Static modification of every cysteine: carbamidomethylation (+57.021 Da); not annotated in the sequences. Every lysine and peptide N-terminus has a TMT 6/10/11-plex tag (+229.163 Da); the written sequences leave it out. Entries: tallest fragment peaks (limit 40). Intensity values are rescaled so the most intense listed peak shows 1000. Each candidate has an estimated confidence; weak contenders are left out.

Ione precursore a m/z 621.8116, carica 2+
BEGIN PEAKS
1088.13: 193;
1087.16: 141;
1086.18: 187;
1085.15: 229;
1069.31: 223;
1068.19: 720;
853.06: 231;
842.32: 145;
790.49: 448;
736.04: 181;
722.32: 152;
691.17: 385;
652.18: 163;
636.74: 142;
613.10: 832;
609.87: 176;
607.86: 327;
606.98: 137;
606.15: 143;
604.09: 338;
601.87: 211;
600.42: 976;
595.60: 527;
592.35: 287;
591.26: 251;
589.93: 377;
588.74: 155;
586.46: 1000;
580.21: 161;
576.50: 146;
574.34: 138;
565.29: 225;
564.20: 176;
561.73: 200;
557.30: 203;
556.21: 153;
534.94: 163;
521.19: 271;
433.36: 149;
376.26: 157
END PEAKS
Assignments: b2 (521.19), a3 (564.20), b3-H2O (574.34), b3 (592.35), precursor-H2O 2+ (613.10), b4 (691.17), y6 (722.32), b5 (790.49), b7 (1068.19), b7 isotope (1069.31)
Candidate: CMAVVYDR 0.99
Formula: C50[13C]4H88N13[15N]O15S2
Calculated monoisotopic mass: 1241.6100 Da
Explained intensity: 32%
Bonds covered: 5 of 7
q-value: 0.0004
Source protein: C-Jun-amino-terminal kinase-interacting protein 3 (MAPK8IP3, Q9UPT6)
Protein's organism: Homo sapiens
Observed mass: 1241.609 Da

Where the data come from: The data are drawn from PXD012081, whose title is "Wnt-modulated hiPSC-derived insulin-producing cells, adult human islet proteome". The sample was obtained from Homo sapiens. Recorded for this sample: run type: fraction series; material: hiPSC-derived pancreatic endocrine cells and adult pancreatic islets (mixed in TMT pool); extract: basic pH reversed-phase peptide fraction. Digestion of the proteins employed trypsin. Instrument: Orbitrap Fusion; fragmentation: CID. Fragment masses are of low resolution, good to about 0.5 m/z.